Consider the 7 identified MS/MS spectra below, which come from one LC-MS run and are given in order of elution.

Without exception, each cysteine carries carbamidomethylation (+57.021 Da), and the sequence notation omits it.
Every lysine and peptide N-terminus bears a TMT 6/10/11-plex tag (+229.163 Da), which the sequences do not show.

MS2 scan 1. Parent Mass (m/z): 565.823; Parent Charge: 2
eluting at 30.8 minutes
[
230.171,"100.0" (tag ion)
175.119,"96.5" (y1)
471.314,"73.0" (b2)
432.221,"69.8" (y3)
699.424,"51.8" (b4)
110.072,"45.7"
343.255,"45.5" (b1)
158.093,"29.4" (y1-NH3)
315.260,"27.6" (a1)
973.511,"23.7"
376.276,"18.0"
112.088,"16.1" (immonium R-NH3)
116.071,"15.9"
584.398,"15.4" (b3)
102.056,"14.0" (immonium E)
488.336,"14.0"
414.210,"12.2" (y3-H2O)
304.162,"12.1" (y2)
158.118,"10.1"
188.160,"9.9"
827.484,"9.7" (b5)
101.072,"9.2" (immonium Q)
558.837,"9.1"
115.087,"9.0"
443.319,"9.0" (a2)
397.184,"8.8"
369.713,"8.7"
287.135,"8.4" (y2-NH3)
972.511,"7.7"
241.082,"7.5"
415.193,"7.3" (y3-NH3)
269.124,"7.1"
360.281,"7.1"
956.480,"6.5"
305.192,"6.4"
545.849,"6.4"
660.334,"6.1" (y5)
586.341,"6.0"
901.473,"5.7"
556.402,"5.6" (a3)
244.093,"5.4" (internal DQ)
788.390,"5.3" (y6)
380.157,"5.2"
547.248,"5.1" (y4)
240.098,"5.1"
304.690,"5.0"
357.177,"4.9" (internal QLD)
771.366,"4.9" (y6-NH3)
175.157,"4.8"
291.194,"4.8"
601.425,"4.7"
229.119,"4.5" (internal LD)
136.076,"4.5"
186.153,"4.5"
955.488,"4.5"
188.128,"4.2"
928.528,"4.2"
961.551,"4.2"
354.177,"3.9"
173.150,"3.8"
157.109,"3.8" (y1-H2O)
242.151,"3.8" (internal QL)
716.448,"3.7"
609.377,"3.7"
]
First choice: LQLDQER, 0.99
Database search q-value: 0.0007
Protein's organism: Mus musculus

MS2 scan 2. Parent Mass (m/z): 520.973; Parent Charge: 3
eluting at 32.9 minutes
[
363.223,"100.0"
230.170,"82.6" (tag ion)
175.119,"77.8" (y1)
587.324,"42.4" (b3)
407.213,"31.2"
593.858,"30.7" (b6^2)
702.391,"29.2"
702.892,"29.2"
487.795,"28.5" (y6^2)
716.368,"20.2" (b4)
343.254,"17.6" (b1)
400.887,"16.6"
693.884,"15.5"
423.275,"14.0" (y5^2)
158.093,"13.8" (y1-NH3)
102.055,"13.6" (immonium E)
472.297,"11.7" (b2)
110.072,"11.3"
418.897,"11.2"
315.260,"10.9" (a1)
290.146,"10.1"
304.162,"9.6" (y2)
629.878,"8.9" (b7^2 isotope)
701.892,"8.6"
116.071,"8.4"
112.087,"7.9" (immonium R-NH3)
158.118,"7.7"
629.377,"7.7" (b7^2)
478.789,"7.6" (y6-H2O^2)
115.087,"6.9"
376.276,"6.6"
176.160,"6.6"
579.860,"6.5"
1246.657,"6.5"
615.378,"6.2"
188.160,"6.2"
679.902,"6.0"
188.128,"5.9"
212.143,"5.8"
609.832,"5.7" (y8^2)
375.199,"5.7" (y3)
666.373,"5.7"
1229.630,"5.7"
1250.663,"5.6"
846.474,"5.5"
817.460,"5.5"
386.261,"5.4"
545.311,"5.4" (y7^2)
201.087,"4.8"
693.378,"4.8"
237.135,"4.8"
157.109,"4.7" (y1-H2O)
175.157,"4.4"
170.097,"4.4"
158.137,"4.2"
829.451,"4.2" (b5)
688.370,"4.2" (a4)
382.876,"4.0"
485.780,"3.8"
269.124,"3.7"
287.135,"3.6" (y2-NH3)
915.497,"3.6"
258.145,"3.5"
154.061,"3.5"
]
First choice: IEDELKAER, 0.99
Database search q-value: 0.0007
Protein's organism: Mus musculus

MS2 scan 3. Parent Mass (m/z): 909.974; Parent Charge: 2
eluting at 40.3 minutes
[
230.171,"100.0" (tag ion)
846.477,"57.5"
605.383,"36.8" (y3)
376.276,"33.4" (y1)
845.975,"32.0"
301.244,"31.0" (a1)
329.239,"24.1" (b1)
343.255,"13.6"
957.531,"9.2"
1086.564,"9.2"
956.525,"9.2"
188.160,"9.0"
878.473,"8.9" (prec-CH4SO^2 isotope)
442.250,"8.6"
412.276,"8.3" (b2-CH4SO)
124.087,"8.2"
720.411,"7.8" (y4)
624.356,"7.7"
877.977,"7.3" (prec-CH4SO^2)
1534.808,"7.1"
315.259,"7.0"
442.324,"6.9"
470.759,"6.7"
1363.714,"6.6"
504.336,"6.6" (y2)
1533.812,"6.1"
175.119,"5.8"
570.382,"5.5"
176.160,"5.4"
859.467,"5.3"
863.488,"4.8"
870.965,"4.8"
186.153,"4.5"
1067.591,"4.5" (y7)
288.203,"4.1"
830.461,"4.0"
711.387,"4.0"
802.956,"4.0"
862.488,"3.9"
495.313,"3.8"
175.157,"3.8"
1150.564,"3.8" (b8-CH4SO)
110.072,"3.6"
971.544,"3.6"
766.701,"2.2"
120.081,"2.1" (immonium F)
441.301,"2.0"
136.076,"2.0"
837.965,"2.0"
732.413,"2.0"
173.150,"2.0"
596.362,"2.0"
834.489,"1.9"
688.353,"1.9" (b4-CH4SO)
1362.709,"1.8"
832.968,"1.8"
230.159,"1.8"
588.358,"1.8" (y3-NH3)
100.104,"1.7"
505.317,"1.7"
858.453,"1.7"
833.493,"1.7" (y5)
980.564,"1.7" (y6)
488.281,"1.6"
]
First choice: VM(+15.99)M(+15.99)ESFIDTQK, 0.99
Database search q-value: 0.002
Protein's organism: Mus musculus

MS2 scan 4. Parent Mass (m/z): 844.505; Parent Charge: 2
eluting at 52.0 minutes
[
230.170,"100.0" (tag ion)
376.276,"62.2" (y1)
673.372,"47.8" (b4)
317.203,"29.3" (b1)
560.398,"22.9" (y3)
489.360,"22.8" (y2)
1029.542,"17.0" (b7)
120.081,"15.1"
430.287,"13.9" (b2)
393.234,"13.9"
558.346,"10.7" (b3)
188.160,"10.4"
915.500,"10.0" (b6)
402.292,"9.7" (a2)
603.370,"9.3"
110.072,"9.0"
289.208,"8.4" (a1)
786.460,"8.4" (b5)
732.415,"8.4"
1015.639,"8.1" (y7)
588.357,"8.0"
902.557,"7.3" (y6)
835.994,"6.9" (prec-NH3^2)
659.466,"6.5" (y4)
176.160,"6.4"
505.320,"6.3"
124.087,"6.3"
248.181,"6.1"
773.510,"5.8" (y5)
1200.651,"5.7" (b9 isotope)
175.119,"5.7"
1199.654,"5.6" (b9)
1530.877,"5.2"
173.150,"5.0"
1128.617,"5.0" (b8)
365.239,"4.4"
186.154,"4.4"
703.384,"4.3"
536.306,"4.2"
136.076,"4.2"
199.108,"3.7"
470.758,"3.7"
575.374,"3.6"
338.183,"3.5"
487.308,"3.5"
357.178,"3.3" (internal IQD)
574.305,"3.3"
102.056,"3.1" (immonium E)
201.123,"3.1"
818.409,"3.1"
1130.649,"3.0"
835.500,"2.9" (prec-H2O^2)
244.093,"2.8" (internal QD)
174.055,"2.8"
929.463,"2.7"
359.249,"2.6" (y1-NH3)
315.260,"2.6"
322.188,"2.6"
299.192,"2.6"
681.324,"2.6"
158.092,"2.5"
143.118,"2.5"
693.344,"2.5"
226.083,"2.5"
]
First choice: SIQDIENVALK, 0.99
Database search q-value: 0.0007
Protein's organism: Mus musculus

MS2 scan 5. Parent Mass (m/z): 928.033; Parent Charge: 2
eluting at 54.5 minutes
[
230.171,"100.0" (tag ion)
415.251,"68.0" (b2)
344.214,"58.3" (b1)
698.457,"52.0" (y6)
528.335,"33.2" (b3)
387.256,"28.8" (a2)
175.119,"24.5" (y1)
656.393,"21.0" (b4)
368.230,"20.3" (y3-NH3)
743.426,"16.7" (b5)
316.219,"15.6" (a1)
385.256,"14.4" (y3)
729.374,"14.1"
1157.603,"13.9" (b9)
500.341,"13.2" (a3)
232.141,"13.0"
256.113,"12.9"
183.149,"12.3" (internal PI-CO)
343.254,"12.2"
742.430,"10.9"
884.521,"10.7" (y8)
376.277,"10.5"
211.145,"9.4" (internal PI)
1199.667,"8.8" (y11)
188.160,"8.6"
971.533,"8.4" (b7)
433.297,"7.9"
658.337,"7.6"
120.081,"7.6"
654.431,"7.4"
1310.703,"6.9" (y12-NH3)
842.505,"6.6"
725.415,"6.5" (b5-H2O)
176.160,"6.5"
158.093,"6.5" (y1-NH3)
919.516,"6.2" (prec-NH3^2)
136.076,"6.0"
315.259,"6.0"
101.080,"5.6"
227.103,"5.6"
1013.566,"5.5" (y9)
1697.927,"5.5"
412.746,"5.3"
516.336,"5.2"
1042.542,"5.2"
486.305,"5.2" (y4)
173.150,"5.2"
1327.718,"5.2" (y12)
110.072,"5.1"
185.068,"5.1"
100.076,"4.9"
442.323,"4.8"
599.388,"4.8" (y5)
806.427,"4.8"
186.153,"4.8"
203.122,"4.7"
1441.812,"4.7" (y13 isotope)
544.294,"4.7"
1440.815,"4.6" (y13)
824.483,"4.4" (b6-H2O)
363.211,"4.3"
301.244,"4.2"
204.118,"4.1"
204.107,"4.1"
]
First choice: NAIQSVEADVLTPIR, 0.99
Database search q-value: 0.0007
Protein's organism: Mus musculus

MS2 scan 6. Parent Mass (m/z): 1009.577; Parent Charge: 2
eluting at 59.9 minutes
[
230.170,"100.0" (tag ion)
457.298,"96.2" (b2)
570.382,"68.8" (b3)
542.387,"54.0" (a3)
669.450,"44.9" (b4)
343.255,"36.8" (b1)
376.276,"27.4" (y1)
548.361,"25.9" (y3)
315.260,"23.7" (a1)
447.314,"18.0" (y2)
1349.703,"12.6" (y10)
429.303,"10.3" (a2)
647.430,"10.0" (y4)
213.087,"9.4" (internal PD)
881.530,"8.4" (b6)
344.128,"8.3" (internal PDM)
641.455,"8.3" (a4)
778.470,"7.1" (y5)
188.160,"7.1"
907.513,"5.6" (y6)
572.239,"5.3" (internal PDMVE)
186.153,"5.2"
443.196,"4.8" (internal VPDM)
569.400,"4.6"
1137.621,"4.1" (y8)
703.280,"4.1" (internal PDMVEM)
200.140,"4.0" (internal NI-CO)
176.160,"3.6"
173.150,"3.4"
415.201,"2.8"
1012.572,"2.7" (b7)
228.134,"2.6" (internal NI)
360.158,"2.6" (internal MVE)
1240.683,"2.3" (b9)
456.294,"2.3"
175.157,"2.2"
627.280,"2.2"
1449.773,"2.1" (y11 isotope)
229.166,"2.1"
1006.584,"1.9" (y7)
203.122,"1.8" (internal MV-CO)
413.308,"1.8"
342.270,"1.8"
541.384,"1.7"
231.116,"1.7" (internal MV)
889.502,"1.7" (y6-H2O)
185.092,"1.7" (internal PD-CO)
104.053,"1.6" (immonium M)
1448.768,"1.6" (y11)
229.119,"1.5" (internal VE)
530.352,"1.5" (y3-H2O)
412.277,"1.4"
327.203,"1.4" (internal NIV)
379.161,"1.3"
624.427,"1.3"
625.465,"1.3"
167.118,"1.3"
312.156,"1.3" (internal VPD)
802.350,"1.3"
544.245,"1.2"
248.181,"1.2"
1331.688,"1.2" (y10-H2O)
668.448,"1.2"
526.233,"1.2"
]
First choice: INIVPDMVEMVTAK, 0.99
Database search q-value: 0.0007
Protein's organism: Mus musculus

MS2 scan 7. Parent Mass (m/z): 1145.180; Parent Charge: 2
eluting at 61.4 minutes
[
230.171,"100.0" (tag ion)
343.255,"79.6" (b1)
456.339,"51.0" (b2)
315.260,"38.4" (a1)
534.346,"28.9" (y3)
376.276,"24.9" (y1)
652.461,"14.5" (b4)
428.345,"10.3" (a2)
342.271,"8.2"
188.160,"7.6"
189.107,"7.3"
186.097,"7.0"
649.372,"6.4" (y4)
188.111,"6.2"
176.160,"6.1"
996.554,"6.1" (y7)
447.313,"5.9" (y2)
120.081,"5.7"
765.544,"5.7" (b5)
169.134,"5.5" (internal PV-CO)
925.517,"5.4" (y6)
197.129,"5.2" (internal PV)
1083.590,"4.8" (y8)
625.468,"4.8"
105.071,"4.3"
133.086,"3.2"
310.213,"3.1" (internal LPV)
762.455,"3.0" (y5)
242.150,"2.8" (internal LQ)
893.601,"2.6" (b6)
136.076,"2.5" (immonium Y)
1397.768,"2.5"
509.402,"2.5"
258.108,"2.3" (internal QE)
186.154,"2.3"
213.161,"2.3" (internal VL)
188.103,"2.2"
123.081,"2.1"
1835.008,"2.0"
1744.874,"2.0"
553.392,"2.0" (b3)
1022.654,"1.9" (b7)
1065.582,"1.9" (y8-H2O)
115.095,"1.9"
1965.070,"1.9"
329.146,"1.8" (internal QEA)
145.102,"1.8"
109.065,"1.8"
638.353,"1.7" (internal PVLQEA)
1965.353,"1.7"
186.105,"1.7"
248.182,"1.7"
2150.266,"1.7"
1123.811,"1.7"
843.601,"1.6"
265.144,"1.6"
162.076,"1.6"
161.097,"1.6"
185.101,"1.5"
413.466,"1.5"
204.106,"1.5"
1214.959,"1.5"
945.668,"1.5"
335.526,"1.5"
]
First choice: LLPVLQEALSAYLDSAK, 0.99
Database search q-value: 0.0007
Protein's organism: Mus musculus

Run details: Source organism: Mus musculus. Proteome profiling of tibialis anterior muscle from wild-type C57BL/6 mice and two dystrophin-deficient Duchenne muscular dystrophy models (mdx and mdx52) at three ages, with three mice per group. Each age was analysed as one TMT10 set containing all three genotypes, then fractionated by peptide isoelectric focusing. Recorded for this sample: strain: C57BL/6 background; material: tibialis anterior muscle; health: mixed: healthy and Duchenne muscular dystrophy models; multiplexed genotypes: wild type, mdx, mdx52 (3 mice each); fraction: IEF fraction 42. Digestion of the proteins employed trypsin. Acquired on Q Exactive with HCD.